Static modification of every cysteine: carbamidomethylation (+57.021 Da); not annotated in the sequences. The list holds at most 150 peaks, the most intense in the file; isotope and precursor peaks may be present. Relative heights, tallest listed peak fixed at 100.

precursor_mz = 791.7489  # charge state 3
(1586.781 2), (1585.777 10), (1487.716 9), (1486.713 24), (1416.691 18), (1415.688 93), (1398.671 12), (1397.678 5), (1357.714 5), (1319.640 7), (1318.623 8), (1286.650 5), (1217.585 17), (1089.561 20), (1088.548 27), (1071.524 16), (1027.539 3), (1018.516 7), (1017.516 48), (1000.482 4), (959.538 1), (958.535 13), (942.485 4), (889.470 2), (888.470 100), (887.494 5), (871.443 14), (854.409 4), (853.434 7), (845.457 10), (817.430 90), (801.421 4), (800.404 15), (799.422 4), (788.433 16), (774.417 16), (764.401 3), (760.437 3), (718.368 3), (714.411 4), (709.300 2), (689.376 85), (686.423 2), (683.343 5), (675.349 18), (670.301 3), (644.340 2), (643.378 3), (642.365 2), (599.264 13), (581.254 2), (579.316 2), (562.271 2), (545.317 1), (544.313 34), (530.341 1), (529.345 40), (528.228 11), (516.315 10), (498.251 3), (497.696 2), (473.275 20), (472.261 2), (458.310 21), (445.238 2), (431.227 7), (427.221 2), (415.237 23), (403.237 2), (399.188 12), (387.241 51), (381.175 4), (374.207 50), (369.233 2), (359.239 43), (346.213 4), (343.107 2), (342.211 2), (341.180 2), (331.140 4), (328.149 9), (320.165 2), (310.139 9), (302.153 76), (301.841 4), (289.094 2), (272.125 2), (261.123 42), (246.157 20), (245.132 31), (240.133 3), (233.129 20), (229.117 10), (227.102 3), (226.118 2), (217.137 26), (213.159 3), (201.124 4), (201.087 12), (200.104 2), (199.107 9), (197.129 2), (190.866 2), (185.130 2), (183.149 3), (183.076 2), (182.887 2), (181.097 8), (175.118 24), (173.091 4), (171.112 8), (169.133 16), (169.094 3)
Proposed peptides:
- LMGIPYIVAPTEAEAQCAVLAR (prob. 99%)
Calculated monoisotopic mass: 2372.2232 Da
Precursor error: +0.7 ppm
Intensity explained: 87%
Source protein: Flap endonuclease 1 (SMACR_08742, A0A8S9A378)
Protein positions: 111-132
Protein's organism: Sordaria macrospora
Observed mass: 2372.225 Da
Order not fixed by the main ion series: L1-M2, P5-Y6
Fragment assignments: 888.470 -> y8, 1415.688 -> y13, 817.430 -> y7, 689.376 -> y6, 302.153 -> b3, 387.241 -> a4, 374.207 -> IPY internal, 1017.516 -> y9, 359.239 -> y3, 261.123 -> PY internal, 529.345 -> y5, 544.313 -> PYIVA internal, 245.132 -> b2, 1088.548 -> y10, 217.137 -> a2, 1486.713 -> y14, 175.118 -> y1, 415.237 -> b4, 458.310 -> y4, 233.129 -> PY-28 internal, 473.275 -> PYIV internal, 1089.561 -> y10 iso1, 246.157 -> y2, 1416.691 -> y13 iso1, 675.349 -> b6, 1217.585 -> y11, 1071.524 -> y10-17, 788.433 -> b7, 800.404 -> y7-17, 871.443 -> y8-17, 958.535 -> b9, 599.264 -> PTEAEA internal, 201.087 -> EA internal, 1398.671 -> y13-17, 399.188 -> APTE internal, 528.228 -> PTEAE internal, 1585.777 -> y15, 310.139 -> PTE-18 internal, 1487.716 -> y14 iso1, 328.149 -> PTE internal, 199.107 -> PT internal, 1318.623 -> y12, 181.097 -> PT-18 internal, 171.112 -> GI internal, 431.227 -> GIPY internal, 1018.516 -> y9 iso1, 1397.678 -> y13-18, 887.494 -> b8, 331.140 -> CAV internal, 1000.482 -> y9-17, 173.091 -> EA-28 internal, 213.159 -> IV internal, 1027.539 -> y19-18^2, 760.437 -> a7, 200.104 -> AQ internal, 1586.781 -> y15 iso1, 272.125 -> AEA internal, 183.076 -> EA-18 internal, 342.211 -> y3-17, 289.094 -> QC internal, 889.470 -> y8 iso1, 185.130 -> LA internal, 545.317 -> PYIVA internal iso1, 959.538 -> b9 iso1

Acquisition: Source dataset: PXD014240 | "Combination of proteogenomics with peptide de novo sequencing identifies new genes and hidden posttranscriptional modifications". Organism of origin: Sordaria macrospora. Sample conditions: strain: R19027 (wild type); genotype: wild type; genome: PRJNA391581; material: mycelium; time: 7 days; medium: BMM liquid medium; method: trypsin digestion, pH 8. Peptides were generated by digestion with trypsin.